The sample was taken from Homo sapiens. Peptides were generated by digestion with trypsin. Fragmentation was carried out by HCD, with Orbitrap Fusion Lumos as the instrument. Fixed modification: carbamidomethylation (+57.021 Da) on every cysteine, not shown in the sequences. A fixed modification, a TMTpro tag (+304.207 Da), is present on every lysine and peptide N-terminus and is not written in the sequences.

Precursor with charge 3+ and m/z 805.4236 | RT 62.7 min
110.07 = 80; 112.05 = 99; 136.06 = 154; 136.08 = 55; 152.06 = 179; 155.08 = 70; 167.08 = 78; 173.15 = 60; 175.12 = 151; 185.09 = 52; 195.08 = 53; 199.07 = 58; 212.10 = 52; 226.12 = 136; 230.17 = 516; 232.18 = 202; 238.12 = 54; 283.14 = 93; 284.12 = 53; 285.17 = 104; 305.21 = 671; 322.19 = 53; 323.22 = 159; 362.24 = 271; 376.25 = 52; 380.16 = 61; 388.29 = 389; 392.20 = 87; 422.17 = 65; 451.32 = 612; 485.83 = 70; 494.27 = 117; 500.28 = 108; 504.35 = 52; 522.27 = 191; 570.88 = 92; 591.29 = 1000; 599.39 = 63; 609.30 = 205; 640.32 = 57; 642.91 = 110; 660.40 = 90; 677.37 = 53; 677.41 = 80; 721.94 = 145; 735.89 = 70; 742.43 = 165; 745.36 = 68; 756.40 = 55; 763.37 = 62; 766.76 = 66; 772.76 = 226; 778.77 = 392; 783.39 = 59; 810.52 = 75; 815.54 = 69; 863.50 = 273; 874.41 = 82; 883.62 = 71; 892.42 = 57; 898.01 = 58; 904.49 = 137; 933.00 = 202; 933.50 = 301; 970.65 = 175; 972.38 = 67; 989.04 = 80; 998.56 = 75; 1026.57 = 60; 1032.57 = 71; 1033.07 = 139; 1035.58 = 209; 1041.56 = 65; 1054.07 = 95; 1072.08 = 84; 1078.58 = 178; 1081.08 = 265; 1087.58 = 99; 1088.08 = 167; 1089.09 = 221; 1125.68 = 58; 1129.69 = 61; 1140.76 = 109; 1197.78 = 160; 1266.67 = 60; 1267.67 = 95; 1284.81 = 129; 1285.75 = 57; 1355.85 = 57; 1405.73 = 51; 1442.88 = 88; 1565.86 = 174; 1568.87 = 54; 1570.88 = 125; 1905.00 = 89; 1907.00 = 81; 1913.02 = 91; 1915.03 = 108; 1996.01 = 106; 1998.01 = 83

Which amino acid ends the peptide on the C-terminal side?
Lysine (K).

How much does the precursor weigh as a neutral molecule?
2413.249 Da, calculated as (m/z − 1.00728) × 3.

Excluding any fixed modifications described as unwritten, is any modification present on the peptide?
Yes, report phosphorylation on S3.

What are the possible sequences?
* GCS(+79.97)PGESASGGLSKK 0.99

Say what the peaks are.
ion	m/z
b3-H3PO4+	591.29
whole tag	305.21
y1+	451.32
y12++	863.50
b1+	362.24
p-H3PO4+++	772.76
b2+	522.27
y3+	970.65
y6+	1197.78
y9++	721.94
y7+	1284.81
a2+	494.27
y7++	642.91
y5+	1140.76
y5++	570.88
y9+	1442.88
b6-H3PO4+	874.41
y2+	883.62
y3++	485.83
b5-H3PO4+	745.36
b6+	972.38
y6++	599.39
y13-H3PO4++	898.01
y8+	1355.85
internal-PGE	284.12

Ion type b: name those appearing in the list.
b1, b2 and b6.